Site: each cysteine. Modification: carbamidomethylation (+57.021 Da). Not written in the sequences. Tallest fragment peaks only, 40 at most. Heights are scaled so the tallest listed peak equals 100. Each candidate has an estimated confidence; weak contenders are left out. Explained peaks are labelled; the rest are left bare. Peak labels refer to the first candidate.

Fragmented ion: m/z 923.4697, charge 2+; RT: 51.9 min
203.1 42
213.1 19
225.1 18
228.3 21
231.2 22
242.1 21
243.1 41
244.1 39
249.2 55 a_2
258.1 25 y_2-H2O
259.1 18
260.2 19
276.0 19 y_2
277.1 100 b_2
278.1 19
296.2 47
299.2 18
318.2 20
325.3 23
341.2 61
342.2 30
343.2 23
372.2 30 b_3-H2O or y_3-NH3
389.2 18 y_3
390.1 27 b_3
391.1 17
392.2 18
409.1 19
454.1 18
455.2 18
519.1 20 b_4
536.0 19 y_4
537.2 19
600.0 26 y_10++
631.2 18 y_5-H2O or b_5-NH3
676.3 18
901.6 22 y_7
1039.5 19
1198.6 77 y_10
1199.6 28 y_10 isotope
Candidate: FELEEPSLHDIFIEK
Conf.: 0.99
Modified residues: none | Chemical formula: C86H128N18O27 | Mass error: +2.8 ppm | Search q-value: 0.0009 | Protein's organism: Bacillus subtilis | Measured neutral mass: 1844.925 Da

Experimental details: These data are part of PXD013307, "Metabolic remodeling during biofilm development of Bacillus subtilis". The sample analysed here came from Bacillus subtilis subsp. subtilis NCIB 3610 = ATCC 6051 = DSM 10. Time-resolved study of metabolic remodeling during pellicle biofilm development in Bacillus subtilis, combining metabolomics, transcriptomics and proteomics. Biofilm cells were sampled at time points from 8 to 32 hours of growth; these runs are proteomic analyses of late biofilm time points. Sample conditions: strain: NCIB 3610; material: pellicle biofilm cells; time: 28 h. Protease: trypsin. How were the ions fragmented? By HCD. Fragments were measured at unit resolution, so match them within 0.5 m/z.